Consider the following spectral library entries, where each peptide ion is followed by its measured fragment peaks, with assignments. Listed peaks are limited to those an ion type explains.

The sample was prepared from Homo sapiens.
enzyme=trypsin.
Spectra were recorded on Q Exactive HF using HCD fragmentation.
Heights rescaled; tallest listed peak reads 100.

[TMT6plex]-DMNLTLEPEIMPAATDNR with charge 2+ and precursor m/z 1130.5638
m/z = 141.102, i = 6, label = int PA-CO | m/z = 158.092, i = 5, label = y1-NH3 | m/z = 169.097, i = 14, label = int PA |
m/z = 175.119, i = 25, label = y1 | m/z = 199.107, i = 8, label = int EP-CO | m/z = 227.103, i = 21, label = int EP |
m/z = 230.170, i = 56, label = whole tag | m/z = 240.134, i = 8, label = int PAA | m/z = 272.135, i = 28, label = y2-NH3 |
m/z = 289.162, i = 100, label = y2 | m/z = 300.138, i = 6, label = int MPA | m/z = 340.187, i = 15, label = int LEP |
m/z = 345.197, i = 82, label = b1 | m/z = 404.189, i = 5, label = y3 | m/z = 448.243, i = 21, label = a2 |
m/z = 456.208, i = 11, label = int PAATD | m/z = 476.238, i = 31, label = b2 | m/z = 562.286, i = 25, label = a3 |
m/z = 590.281, i = 96, label = b3 | m/z = 675.370, i = 34, label = a4 | m/z = 703.365, i = 43, label = b4 |
m/z = 727.337, i = 6, label = y7-NH3 | m/z = 744.363, i = 19, label = y7 | m/z = 776.416, i = 11, label = a5 |
m/z = 786.402, i = 29, label = b5-H2O | m/z = 804.412, i = 50, label = b5 | m/z = 875.403, i = 9, label = y8 |
m/z = 889.502, i = 8, label = a6 | m/z = 899.485, i = 9, label = b6-H2O | m/z = 917.496, i = 17, label = b6 |
m/z = 988.488, i = 11, label = y9 | m/z = 1018.546, i = 6, label = a7 | m/z = 1046.538, i = 26, label = b7 |
m/z = 1197.567, i = 4, label = y11-NH3 | m/z = 1214.584, i = 47, label = y11 | m/z = 1272.633, i = 7, label = b9 |
m/z = 1343.623, i = 6, label = y12 | m/z = 1456.712, i = 9, label = y13 | m/z = 1557.756, i = 5, label = y14
Assignment confidence: 0.99